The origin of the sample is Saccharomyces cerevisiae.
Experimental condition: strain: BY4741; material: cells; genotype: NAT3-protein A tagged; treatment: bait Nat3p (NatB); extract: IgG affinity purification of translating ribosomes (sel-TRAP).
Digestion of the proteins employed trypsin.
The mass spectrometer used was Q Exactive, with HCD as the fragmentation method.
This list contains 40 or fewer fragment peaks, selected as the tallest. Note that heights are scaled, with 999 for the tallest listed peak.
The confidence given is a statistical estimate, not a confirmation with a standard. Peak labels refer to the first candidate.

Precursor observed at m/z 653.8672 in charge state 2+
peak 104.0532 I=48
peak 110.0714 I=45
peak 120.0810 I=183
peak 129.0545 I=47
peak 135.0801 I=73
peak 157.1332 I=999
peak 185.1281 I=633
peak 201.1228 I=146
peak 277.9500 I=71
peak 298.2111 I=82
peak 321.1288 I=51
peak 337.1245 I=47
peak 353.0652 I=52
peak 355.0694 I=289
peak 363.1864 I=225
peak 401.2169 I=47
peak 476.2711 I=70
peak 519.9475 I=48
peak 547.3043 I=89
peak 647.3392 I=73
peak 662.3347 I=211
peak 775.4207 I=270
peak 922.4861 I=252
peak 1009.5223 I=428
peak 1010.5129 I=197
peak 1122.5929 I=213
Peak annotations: 363.1864 y3; 476.2711 y4; 547.3043 y5; 662.3347 y6; 775.4207 y7; 922.4861 y8; 1009.5223 y9; 1122.5929 y10; 185.1281 b2; 298.2111 b3; 157.1332 a2; 201.1228 int(LS); 120.0810 immonium F
Matches:
* AILSFIDAISEK [99%]
Modifications: none
Elemental formula: C60H99N13O19
Calculated mass: 1305.7180 Da
Share of listed intensity explained: 78%
Backbone bonds with an ion: 8 of 11
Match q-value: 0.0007
Neutral mass: 1305.720 Da